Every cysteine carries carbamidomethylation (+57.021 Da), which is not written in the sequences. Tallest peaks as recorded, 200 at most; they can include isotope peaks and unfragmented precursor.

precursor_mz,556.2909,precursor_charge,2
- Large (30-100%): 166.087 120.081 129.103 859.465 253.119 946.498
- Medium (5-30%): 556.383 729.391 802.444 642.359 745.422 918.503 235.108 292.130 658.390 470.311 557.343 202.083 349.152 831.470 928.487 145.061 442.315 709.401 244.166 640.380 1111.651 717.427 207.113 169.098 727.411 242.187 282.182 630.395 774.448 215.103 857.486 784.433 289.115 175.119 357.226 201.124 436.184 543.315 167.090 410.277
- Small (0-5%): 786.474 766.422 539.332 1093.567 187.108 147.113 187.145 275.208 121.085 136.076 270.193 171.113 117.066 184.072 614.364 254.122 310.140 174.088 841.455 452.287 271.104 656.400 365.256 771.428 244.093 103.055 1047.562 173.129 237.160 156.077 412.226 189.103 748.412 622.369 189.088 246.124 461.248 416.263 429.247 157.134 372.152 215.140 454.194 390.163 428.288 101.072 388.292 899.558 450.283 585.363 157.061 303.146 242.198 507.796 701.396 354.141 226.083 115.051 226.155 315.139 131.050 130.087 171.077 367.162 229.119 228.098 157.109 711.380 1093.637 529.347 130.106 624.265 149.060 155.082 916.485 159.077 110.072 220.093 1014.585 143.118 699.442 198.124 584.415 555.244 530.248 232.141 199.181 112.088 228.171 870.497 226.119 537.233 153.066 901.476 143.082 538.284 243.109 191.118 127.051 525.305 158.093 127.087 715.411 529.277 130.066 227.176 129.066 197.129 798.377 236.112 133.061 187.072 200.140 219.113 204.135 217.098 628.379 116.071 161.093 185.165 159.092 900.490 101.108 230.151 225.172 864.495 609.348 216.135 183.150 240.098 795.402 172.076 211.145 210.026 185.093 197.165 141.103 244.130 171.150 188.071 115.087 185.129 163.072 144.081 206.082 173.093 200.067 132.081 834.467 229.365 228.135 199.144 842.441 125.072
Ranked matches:
  RISISTSGGSF, confident
Modifications: none
Theoretical neutral mass: 1110.5669 Da
Share of listed intensity explained: 59%
Bond coverage: 8 of 10
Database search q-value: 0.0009
Source protein: Keratin, type II cytoskeletal 5 (KRT5, P13647)
Position in protein: 73-83
Species: Homo sapiens
Measured neutral mass: 1110.567 Da
Peptide ends: one end was not made by the enzyme
Annotated peaks:
  166.087 y1
  120.081 immonium F
  859.465 b9
  253.119 y2
  946.498 b10
  802.444 b8
  745.422 b7
  918.503 a10
  235.108 y2-H2O
  292.130 y3-H2O
  658.390 b6
  470.311 b4
  202.083 int SGG
  349.152 y4-H2O
  831.470 a9
  928.487 b10-H2O
  145.061 int SG
  442.315 a4
  640.380 b6-H2O
  717.427 a7
  727.411 b7-H2O
  630.395 a6
  774.448 a8
  784.433 b8-H2O
  289.115 int SGGS
  357.226 b3
  201.124 int IS
  436.184 y5-H2O
  167.090 y1 isotope
  539.332 b5-H2O
  121.085 immonium F isotope
  270.193 b2
  117.066 int SG-CO
  184.072 int SGG-H2O
  254.122 y2 isotope
  310.140 y3
  841.455 b9-H2O
  173.129 int IS-CO
  189.088 int ST
  454.194 y5
  242.198 a2
  115.051 int GG
  171.077 int ST-H2O
  367.162 y4
  624.265 y7-H2O
  112.088 immonium R-NH3
  537.233 y6-H2O
  127.051 int SG-H2O
  236.112 y2-H2O isotope
  161.093 int ST-CO
  842.441 b9-NH3

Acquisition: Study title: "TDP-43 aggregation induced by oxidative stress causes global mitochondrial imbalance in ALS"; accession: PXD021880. organism=Mus musculus. The proteins underwent trypsin digestion. Measured on Q Exactive HF. The software merged each recognised isotope cluster into one peak at charge 1.